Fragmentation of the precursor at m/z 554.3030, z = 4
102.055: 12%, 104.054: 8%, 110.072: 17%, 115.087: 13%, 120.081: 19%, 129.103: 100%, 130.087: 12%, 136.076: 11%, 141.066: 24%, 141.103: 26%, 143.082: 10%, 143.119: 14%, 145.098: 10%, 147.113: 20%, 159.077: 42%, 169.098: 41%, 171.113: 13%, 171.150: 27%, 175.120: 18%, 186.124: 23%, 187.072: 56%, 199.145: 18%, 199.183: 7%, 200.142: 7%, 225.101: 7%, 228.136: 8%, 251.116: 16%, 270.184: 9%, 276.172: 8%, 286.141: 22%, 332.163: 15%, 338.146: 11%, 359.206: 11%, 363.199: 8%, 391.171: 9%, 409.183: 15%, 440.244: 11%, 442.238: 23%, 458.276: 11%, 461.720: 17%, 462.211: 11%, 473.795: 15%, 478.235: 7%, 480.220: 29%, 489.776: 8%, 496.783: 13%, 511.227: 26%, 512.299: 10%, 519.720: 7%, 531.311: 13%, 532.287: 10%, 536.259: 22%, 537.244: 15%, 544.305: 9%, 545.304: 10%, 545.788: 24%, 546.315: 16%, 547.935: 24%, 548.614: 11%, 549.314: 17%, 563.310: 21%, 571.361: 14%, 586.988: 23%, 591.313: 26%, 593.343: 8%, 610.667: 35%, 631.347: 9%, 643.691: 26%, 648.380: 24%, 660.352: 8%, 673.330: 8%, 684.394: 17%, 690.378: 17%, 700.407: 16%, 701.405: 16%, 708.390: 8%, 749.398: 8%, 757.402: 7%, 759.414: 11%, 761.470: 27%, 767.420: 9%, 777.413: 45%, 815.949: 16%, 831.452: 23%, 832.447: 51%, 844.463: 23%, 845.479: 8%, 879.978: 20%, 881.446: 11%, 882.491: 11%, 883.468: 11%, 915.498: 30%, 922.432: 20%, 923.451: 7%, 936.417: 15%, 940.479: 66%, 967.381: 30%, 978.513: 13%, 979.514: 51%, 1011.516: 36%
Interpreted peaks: 147.113: y1 +K, 549.314: y5, 648.380: y6 +V, 761.470: y7 +L, 473.795: y9++ +GK, 531.311: y10++ +D, 767.420: y15++, 815.949: y16++ +P, 544.305: y16+++, 844.463: y17++ +G, 563.310: y17+++, 879.978: y18++ +A, 586.988: y18+++, 915.498: y19++ +A, 610.667: y19+++, 643.691: y20+++ +V, 187.072: b2 +GE, 286.141: b3 +V, 129.103: y1-H2O, 130.087: y1-NH3, 532.287: y5-NH3, 631.347: y6-NH3, 159.077: a2, 270.184: internal-VVA, 332.163: internal-MTV, 102.055: imm. E, 104.054: imm. M
Suggested sequence: GEVVAAGPGKTADDGKLVAMTVK
Reliability: near certain
PTMs: none; Formula: C95H164N26O32S; Mass error: +4.7 ppm; Cleavages seen: 13 of 22; Organism: Nitratidesulfovibrio vulgaris; Measured neutral mass: 2213.183 Da; Residues whose order the peaks leave open: G1-E2, G9-D13, G15-K16, A19-V22
Likely also present: KFMEIVPSR (2+), giving 175.120: y1, 276.172: b2, 359.206: y3, 458.276: y4, 536.259: b4, 571.361: y5, 700.407: y6, 978.513: y8

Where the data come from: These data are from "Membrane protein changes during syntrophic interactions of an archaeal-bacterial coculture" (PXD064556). Organisms in this study: Nitratidesulfovibrio vulgaris str. Hildenborough and Methanococcus maripaludis S2. Sample details: material: whole cells; medium: CCMA medium, anaerobic, 37 °C; time: stationary phase. Enzymatic digestion was performed using trypsin. MS2 spectra: HCD, acquired on Orbitrap Exploris 480.